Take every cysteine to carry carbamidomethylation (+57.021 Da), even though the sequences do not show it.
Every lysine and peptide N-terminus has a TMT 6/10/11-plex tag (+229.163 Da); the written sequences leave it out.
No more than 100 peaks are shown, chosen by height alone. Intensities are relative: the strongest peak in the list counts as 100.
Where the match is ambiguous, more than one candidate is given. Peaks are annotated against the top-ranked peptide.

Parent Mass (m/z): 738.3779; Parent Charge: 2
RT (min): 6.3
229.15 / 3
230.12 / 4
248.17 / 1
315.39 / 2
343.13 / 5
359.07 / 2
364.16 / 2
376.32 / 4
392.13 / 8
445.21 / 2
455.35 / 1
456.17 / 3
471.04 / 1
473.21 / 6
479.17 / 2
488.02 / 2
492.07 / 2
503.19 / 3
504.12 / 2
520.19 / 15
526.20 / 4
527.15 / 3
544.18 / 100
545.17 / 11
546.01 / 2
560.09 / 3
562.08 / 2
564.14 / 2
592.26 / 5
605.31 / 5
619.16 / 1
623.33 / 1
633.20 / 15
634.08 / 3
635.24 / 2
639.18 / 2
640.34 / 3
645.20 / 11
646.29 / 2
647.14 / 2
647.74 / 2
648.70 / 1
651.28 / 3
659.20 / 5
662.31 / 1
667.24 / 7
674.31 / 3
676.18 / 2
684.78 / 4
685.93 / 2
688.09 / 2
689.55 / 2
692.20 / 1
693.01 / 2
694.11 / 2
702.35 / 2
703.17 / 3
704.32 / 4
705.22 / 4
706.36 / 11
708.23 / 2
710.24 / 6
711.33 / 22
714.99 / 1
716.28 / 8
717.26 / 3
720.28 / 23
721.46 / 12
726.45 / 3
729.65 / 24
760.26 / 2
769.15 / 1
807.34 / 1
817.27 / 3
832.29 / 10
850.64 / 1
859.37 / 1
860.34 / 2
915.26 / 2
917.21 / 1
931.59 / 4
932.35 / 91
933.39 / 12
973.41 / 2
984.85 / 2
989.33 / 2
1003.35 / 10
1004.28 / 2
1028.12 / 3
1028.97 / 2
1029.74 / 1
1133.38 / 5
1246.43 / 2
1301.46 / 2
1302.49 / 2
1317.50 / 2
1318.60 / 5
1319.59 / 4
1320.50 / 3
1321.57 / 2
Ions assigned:
m/z 473.21: y4
m/z 544.18: y5 +A
m/z 659.20: y6 +D
m/z 1133.38: y10
m/z 343.13: b1 +I
m/z 503.19: b2 +C
m/z 704.32: b4 +NS
m/z 817.27: b5 +L
m/z 932.35: b6 +D
m/z 1003.35: b7 +A
m/z 456.17: y4-17
m/z 526.20: y5-18
m/z 915.26: b6-17
m/z 545.17: y5+i
m/z 933.39: b6+i
m/z 1004.28: b7+i
Candidate: ICNSLDAPNSR (very high)
Elemental formula: C57[13C]4H103N18[15N]O21S
Monoisotopic mass: 1474.7401 Da
Matched intensity: 44%
Bonds covered: 6 of 10
Precursor neutral mass: 1474.741 Da
Order taken from the database: N3-S4, P8-R11

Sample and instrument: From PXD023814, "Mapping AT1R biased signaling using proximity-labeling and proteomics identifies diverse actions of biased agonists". This one is from Homo sapiens. Digested with trypsin. The fragmentation method was CID. MS2 resolution: low (0.5 m/z tolerance).